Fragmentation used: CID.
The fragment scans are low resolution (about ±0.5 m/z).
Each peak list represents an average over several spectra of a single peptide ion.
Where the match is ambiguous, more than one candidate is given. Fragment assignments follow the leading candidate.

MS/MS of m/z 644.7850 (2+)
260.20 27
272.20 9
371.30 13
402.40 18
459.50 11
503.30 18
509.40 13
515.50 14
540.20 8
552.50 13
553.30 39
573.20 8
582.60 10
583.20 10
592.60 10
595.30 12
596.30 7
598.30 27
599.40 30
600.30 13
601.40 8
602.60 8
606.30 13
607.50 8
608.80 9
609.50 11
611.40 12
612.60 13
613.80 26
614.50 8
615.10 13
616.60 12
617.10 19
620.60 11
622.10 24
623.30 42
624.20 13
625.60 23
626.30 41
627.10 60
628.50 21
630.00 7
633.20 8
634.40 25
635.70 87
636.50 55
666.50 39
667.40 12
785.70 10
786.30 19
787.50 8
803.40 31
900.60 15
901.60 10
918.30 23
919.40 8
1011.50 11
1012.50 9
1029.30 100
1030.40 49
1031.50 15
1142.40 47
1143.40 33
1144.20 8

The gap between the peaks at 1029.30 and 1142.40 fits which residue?
The peaks are 113.10 apart, matching leucine or isoleucine (L/I) with residue mass 113.08.

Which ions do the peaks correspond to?
y2 +IK: 260.20
y4 +NE: 503.30
y5 +Y: 666.50
y6 +H: 803.40
y6(2+): 402.40
y7 +D: 918.30
y8(2+) +V: 509.40
b2 +Q(-17.03)C(+57.02): 272.20
b5 +VDH: 623.30
b6 +Y: 786.30
b8 +NE: 1029.30
b9 +I: 1142.40
b5-NH3: 606.30
b8-H2O: 1011.50
b3 or y3-H2O: 371.30
parent-H2O(2+): 635.70
b5+i: 624.20
y5+i: 667.40
y7+i: 919.40
b8-H2O+i: 1012.50
b8+i: 1030.40
b9+i: 1143.40

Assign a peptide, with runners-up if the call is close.
Q(-17.03)C(+57.02)VDHYNEIK, firm

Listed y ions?
y2, y4, y5, y6, y7 and y8.

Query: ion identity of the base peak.
The signal at m/z 1029.30 is annotated b8: the first 8 residues (QCVDHYNE), charge 1+.